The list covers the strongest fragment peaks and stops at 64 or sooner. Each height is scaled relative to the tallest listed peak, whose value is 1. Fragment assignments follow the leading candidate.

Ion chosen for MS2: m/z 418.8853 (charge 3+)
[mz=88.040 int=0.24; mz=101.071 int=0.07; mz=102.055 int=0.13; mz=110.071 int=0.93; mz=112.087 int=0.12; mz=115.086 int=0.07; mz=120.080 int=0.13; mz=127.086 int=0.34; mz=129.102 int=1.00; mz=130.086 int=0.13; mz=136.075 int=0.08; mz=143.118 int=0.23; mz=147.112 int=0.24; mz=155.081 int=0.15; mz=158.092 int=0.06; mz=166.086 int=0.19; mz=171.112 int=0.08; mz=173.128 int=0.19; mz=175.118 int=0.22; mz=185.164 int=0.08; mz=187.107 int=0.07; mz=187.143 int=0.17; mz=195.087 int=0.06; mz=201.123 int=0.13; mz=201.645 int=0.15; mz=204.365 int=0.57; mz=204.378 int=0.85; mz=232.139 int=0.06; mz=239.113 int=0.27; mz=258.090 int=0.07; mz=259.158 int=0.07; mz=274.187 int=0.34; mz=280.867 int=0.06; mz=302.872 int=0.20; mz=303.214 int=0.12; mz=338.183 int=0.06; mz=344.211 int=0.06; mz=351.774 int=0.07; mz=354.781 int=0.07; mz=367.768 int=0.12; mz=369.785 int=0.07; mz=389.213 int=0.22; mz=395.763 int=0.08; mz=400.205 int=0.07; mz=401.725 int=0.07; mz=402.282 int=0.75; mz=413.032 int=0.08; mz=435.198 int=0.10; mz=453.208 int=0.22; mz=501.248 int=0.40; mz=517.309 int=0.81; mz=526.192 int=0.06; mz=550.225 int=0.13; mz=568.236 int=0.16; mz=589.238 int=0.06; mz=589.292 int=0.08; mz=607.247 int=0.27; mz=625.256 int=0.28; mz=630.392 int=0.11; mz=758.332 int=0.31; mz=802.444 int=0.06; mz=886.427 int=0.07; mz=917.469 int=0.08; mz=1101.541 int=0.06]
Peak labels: {"y(1) +K": 147.11, "y(2) +R": 303.21, "y(3) +V": 402.28, "y(3)++": 201.65, "y(4) +D": 517.31, "y(4)++": 259.16, "y(5) +L": 630.39, "y(6)++ +G": 344.21, "y(7) +D": 802.44, "y(7)++": 401.73, "y(8) +D": 917.47, "b(2) +HT": 239.11, "b(3) +V": 338.18, "b(4) +D": 453.21, "b(5) +D": 568.24, "b(6) +G": 625.26, "y(1)-H2O": 129.10, "y(1)-NH3": 130.09, "b(4)-H2O": 435.20, "b(5)-H2O": 550.23, "b(6)-H2O": 607.25, "immonium D": 88.04, "immonium H": 110.07, "immonium R-NH3": 112.09}
Putative peptide: HTVDDGLDVRK
Match confidence: firm
Alternatives: none
Chemical formula: C52H87N17O19
Theoretical neutral mass: 1253.6364 Da
Precursor error: -1.9 ppm
Share of listed intensity explained: 50%
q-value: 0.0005
Protein's organism: Mus musculus
Precursor neutral mass: 1253.634 Da

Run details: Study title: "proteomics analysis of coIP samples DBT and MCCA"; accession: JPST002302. Sample source (organism): Mus musculus. Sample conditions: treatment: IgG control pull-down. Protease for the digest: trypsin. Run on Q Exactive, fragmented with HCD.